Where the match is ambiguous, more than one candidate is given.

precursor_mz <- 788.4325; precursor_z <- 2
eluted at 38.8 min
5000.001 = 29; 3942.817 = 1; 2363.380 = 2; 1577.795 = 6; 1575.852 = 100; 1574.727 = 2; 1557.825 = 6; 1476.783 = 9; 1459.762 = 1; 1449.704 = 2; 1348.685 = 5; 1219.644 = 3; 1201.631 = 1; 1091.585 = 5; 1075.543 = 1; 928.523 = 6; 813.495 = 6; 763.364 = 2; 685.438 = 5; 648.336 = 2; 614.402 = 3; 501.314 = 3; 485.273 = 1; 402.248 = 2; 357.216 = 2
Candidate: VKEQYDQALVNLR 0.99
Mods: none
Error: +5.6 ppm
Cleavages seen: 10 of 12
Order taken from the database: N11-R13
Ion assignments: b3 = 357.216; y3 = 402.248; b4 = 485.273; y4 = 501.314; y5 = 614.402; b5 = 648.336; y6 = 685.438; b6 = 763.364; y7 = 813.495; y8 = 928.523; b9 = 1075.543; y9 = 1091.585; y10-H2O = 1201.631; y10 = 1219.644; y11 = 1348.685; y12-NH3 = 1459.762; y12 = 1476.783; prec = 1575.852

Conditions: Material from Adineta vaga was analysed. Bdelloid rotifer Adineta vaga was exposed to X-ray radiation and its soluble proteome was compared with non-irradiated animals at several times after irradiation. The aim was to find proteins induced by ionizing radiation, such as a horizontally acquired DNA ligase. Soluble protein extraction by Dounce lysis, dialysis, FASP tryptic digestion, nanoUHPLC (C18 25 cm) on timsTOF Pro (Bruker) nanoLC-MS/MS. Protease: trypsin. Run on timsTOF Pro.